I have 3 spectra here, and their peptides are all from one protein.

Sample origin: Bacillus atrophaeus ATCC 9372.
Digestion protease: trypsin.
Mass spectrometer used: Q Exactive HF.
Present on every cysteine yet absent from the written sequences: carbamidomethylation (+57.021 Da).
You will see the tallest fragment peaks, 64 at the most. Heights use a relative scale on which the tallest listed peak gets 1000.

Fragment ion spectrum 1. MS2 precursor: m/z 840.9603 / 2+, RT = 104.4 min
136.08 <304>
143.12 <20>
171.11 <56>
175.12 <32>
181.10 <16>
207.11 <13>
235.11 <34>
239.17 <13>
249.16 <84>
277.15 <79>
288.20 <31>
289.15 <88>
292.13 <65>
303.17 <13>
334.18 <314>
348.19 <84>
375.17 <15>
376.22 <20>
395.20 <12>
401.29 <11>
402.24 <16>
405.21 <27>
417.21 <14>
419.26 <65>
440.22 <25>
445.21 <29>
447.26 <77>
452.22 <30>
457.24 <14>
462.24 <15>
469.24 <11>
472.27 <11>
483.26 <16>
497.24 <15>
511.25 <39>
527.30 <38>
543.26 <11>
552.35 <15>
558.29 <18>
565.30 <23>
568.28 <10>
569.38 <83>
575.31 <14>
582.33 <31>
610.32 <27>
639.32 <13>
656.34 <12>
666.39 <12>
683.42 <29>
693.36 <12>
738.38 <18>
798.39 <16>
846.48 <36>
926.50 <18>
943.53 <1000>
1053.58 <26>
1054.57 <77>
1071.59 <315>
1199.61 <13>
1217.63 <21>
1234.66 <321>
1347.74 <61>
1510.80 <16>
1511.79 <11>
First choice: VAYLYQPYNPAILR
Posterior probability: 99%
Peaks accounted for:
  175.12 y1
  288.20 y2
  401.29 y3
  569.38 y5
  683.42 y6
  846.48 y7
  943.53 y8
  472.27 y8²⁺
  1071.59 y9
  1234.66 y10
  1347.74 y11
  1510.80 y12
  171.11 b2
  334.18 b3
  447.26 b4
  610.32 b5
  738.38 b6
  552.35 y5-NH3
  666.39 y6-NH3
  926.50 y8-NH3
  1054.57 y9-NH3
  1217.63 y10-NH3
  143.12 a2
  419.26 a4
  582.33 a5
  207.11 internal AY-CO
  235.11 internal AY
  249.16 internal YL-CO
  277.15 internal YL
  292.13 internal YQ
  348.19 internal AYL
  375.17 internal PYN
  405.21 internal LYQ
  440.22 internal YLY
  511.25 internal AYLY
  543.26 internal PYNPA
  568.28 internal YLYQ
  656.34 internal PYNPAI
  136.08 Imm-Y

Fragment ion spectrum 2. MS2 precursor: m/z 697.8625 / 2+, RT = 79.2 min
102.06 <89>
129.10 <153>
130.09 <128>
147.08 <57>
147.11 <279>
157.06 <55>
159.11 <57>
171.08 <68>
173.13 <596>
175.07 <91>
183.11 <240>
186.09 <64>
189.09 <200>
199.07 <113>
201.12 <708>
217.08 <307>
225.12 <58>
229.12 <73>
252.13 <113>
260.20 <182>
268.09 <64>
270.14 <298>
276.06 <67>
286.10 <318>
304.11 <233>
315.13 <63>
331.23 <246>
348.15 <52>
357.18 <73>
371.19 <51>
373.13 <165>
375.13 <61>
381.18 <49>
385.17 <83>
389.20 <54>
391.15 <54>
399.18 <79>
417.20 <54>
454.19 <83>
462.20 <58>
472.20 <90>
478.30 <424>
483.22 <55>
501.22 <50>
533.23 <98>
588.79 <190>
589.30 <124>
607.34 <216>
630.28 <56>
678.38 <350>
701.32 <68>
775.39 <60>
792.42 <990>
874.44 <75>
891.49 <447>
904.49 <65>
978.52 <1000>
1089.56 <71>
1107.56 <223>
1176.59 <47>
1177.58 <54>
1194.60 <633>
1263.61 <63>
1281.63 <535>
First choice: ISSESVNAEFALK
Posterior probability: 99%
Peaks accounted for:
  147.11 y1
  260.20 y2
  331.23 y3
  478.30 y4
  607.34 y5
  678.38 y6
  792.42 y7
  891.49 y8
  978.52 y9
  1107.56 y10
  1194.60 y11
  1281.63 y12
  201.12 b2
  417.20 b4
  129.10 y1-H2O
  130.09 y1-NH3
  775.39 y7-NH3
  1089.56 y10-H2O
  1176.59 y11-H2O
  1177.58 y11-NH3
  588.79 y11-H2O²⁺
  1263.61 y12-H2O
  183.11 b2-H2O
  270.14 b3-H2O
  399.18 b4-H2O
  173.13 a2
  389.20 a4
  147.08 internal SS-CO
  157.06 internal SS-H2O
  175.07 internal SS
  186.09 internal NA
  189.09 internal SE-CO
  199.07 internal SE-H2O
  217.08 internal SE
  286.10 internal SSE-H2O
  304.11 internal SSE
  315.13 internal NAE
  348.15 internal AEF
  391.15 internal SSES
  462.20 internal NAEF
  102.06 Imm-E

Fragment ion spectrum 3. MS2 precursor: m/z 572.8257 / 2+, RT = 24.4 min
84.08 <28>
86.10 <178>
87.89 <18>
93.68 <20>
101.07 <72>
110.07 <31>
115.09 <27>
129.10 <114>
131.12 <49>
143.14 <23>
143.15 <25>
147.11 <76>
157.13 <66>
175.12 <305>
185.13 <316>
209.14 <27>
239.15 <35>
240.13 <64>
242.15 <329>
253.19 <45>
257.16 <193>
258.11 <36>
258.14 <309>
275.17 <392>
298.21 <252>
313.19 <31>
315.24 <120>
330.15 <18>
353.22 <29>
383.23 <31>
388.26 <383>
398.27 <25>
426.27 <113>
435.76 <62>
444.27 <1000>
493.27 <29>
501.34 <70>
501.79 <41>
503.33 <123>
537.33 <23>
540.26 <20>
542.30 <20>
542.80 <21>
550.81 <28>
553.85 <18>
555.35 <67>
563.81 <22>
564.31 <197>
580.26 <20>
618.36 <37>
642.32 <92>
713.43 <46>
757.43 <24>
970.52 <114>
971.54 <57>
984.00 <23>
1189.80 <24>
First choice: AADIRDVTKR
Posterior probability: 95%
Peaks accounted for:
  175.12 y1
  503.33 y4
  618.36 y5
  444.27 y7²⁺
  501.79 y8²⁺
  258.11 b3
  642.32 b6
  970.52 b9
  757.43 y6-NH3
  435.76 y7-NH3²⁺
  493.27 y8-NH3²⁺
  115.09 a2
  563.81 precursor-H2O²⁺
  564.31 precursor-NH3²⁺
  84.08 Imm-K-NH3
  86.10 Imm-L/I

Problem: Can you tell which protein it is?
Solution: Phosphoenolpyruvate-protein phosphotransferase (BATR1942_04720, A0ABM5LVL8).

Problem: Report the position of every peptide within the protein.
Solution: ISSESVNAEFALK (93-105), AADIRDVTKR (127-136), VAYLYQPYNPAILR (470-483).

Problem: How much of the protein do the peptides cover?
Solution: Covered residues: 37/571 (6%).